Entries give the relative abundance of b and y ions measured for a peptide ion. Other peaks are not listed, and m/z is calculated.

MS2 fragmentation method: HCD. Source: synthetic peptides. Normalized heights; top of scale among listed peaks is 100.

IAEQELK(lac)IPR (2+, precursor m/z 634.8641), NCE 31
175.119, 26% [y1]
185.128, 53% [b2]
272.172, 100% [y2]
314.171, 17% [b3]
349.732, 3% [y5^2]
385.256, 48% [y3]
442.230, 3% [b4]
478.282, 7% [y7^2]
542.803, 1% [y8^2]
571.272, 8% [b5]
578.322, 1% [y9^2]
585.372, 50% [y4]
684.356, 3% [b6]
698.456, 52% [y5]
827.499, 54% [y6]
884.472, 2% [b7]
955.557, 46% [y7]
997.556, 3% [b8]
1084.600, 38% [y8]
1155.637, 31% [y9]

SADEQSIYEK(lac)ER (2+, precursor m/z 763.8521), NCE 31
159.076, 43% [b2]
175.119, 65% [y1]
274.103, 39% [b3]
304.162, 18% [y2]
403.146, 37% [b4]
504.278, 34% [y3]
531.205, 9% [b5]
618.237, 6% [b6]
627.304, 4% [y9^2]
633.320, 62% [y4]
796.384, 100% [y5]
909.468, 32% [y6]
996.500, 83% [y7]
1124.558, 25% [y8]
1253.601, 7% [y9]
1368.628, 8% [y10]

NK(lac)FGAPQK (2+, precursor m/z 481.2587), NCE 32
147.113, 41% [y1]
275.171, 13% [y2]
315.166, 76% [b2]
324.179, 10% [y6^2]
372.224, 94% [y3]
424.237, 11% [y7^2]
443.261, 12% [y4]
462.235, 6% [b3]
500.283, 69% [y5]
519.256, 7% [b4]
590.293, 9% [b5]
647.351, 100% [y6]
687.346, 1% [b6]
815.405, 3% [b7]
847.467, 12% [y7]

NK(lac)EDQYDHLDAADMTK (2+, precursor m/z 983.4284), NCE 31
147.113, 44% [y1]
248.160, 48% [y2]
315.166, 100% [b2]
379.201, 42% [y3]
444.209, 36% [b3]
494.228, 24% [y4]
501.240, 1% [y9^2]
551.725, 2% [b8^2]
559.236, 21% [b4]
565.265, 22% [y5]
636.302, 41% [y6]
640.285, 3% [y11^2]
665.781, 1% [b10^2]
687.294, 9% [b5]
701.299, 3% [b11^2]
704.314, 4% [y12^2]
751.329, 36% [y7]
761.828, 8% [y13^2]
794.332, 14% [b13^2]
826.349, 11% [y14^2]
850.358, 7% [b6]
859.852, 1% [b14^2]
864.413, 22% [y8]
910.376, 3% [b15^2]
926.407, 13% [y15^2]
1001.472, 27% [y9]
1102.444, 11% [b8]
1116.499, 23% [y10]
1215.528, 10% [b9]
1279.562, 16% [y11]
1330.555, 14% [b10]
1401.592, 4% [b11]
1407.621, 13% [y12]
1472.629, 2% [b12]
1522.648, 14% [y13]
1587.656, 11% [b13]
1651.690, 17% [y14]
1718.696, 2% [b14]
1819.744, 1% [b15]

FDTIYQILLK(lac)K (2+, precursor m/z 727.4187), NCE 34
147.113, 27% [y1]
263.103, 100% [b2]
347.229, 76% [y2]
364.150, 73% [b3]
460.313, 48% [y3]
477.234, 7% [b4]
573.397, 44% [y4]
686.481, 38% [y5]
814.540, 30% [y6]
977.603, 83% [y7]
1090.687, 12% [y8]
1191.735, 13% [y9]
1306.762, 6% [y10]

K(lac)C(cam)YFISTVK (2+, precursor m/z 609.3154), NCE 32
147.113, 100% [y1]
246.181, 31% [y2]
347.229, 41% [y3]
361.154, 1% [b2]
434.261, 72% [y4]
509.257, 1% [y8^2]
524.217, 1% [b3]
547.345, 37% [y5]
694.413, 42% [y6]
857.477, 41% [y7]

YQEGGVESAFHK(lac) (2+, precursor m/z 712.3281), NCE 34
110.071, 37% [immonium H]
292.129, 79% [b2]
421.172, 19% [b3]
790.373, 39% [y6]
889.441, 12% [y7]
946.463, 19% [y8]
1003.484, 83% [y9]
1132.527, 100% [y10]

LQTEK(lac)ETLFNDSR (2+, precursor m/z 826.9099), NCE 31
175.119, 19% [y1]
242.150, 100% [b2]
262.151, 80% [y2]
343.198, 28% [b3]
377.178, 20% [y3]
472.240, 9% [b4]
491.221, 43% [y4]
591.293, 13% [y9^2]
638.289, 56% [y5]
638.825, 75% [b10^2]
672.356, 2% [b5]
696.338, 40% [b11^2]
706.339, 2% [y11^2]
739.854, 3% [b12^2]
751.373, 33% [y6]
801.399, 3% [b6]
852.421, 56% [y7]
981.464, 61% [y8]
1181.580, 76% [y9]
1276.642, 45% [b10]
1310.622, 12% [y10]
1411.670, 59% [y11]
1539.729, 2% [y12]